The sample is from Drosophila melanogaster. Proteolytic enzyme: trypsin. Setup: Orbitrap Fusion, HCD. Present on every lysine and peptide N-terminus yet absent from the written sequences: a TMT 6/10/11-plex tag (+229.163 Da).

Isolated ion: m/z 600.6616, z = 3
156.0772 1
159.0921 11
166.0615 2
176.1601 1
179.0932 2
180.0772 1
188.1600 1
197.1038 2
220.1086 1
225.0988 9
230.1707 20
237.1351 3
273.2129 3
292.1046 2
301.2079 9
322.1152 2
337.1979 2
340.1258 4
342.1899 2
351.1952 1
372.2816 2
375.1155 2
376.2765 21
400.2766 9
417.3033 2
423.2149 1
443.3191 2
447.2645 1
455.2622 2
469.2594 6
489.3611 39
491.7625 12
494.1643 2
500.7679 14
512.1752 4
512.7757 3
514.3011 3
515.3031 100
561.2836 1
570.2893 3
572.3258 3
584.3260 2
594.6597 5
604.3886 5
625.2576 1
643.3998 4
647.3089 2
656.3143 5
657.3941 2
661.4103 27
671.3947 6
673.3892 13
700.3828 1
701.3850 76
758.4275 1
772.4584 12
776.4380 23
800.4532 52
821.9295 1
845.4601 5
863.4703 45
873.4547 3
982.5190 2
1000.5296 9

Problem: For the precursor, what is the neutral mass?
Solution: 1798.963 Da, found by subtracting 1.00728 from the m/z and multiplying the difference by 3.

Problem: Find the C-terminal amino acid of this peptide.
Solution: Lysine, symbol K.

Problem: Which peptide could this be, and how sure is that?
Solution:
#1 AVDWVHSDGDLK (0.99)

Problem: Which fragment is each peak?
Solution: 376.2765: y1+, 489.3611: y2+, 604.3886: y3+, 661.4103: y4+, 776.4380: y5+, 863.4703: y6+, 1000.5296: y7+, 500.7679: y7++, 301.2079: b1+, 400.2766: b2+, 515.3031: b3+, 701.3850: b4+, 800.4532: b5+, 469.2594: b6++, 512.7757: b7++, 570.2893: b8++, 656.3143: b10++, 643.3998: y4-H2O+, 758.4275: y5-H2O+, 845.4601: y6-H2O+, 982.5190: y7-H2O+, 491.7625: y7-H2O++, 561.2836: b8-H2O++, 647.3089: b10-H2O++, 273.2129: a1+, 372.2816: a2+, 673.3892: a4+, 772.4584: a5+, 594.6597: precursor-H2O+++, 197.1038: internal-HS-CO, 225.0988: internal-HS, 237.1351: internal-VH, 322.1152: internal-HSD-H2O, 340.1258: internal-HSD, 375.1155: internal-SDGD, 423.2149: internal-WVH, 159.0921: imm(W), 230.1707: tag ion

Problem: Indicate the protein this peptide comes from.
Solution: GM12308p (CG32549-RA, D0IQG9), residues 331 to 342; it is shared, with other genes numbering 1.